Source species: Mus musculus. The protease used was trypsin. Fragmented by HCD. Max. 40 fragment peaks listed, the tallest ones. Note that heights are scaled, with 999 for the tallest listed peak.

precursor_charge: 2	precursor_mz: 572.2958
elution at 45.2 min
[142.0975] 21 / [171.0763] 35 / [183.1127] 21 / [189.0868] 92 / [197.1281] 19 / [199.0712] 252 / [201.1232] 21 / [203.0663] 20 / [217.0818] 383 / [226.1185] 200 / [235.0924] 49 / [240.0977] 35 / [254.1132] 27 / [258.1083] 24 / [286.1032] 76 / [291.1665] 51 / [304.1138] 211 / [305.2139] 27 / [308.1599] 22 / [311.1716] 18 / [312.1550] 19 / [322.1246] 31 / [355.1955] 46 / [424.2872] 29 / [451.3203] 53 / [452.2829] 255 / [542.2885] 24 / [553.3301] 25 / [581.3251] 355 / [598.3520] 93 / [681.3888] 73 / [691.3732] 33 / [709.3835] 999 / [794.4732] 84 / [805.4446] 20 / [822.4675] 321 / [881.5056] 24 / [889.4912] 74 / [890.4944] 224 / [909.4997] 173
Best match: (+304.21)-FEQLSES
Reliability: 98%
Elemental formula: C44[13C]7H79N9[15N]2O18
Calculated mass: 1142.5780 Da
Error: -0.8 ppm
Explained intensity: 70%
Cleavages seen: 5 of 6
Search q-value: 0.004
Peak identities:
[142.0975] 21 "unassigned" / [171.0763] 35 "unassigned" / [183.1127] 21 "int LS-H2O" / [189.0868] 92 "unassigned" / [197.1281] 19 "unassigned" / [199.0712] 252 "unassigned" / [201.1232] 21 "int LS" / [203.0663] 20 "unassigned" / [217.0818] 383 "y(2)-H2O" / [226.1185] 200 "unassigned" / [235.0924] 49 "y(2)" / [240.0977] 35 "int EQ-H2O" / [254.1132] 27 "unassigned" / [258.1083] 24 "int EQ" / [286.1032] 76 "unassigned" / [291.1665] 51 "unassigned" / [304.1138] 211 "y(3)-H2O" / [305.2139] 27 "intact tag" / [308.1599] 22 "unassigned" / [311.1716] 18 "unassigned" / [312.1550] 19 "unassigned" / [322.1246] 31 "y(3)" / [355.1955] 46 "unassigned" / [424.2872] 29 "a(1)" / [451.3203] 53 "unassigned" / [452.2829] 255 "b(1)" / [542.2885] 24 "unassigned" / [553.3301] 25 "a(2)" / [581.3251] 355 "b(2)" / [598.3520] 93 "unassigned" / [681.3888] 73 "a(3)" / [691.3732] 33 "b(3)-H2O" / [709.3835] 999 "b(3)" / [794.4732] 84 "a(4)" / [805.4446] 20 "b(4)-NH3" / [822.4675] 321 "b(4)" / [881.5056] 24 "a(5)" / [889.4912] 74 "unassigned" / [890.4944] 224 "unassigned" / [909.4997] 173 "b(5)"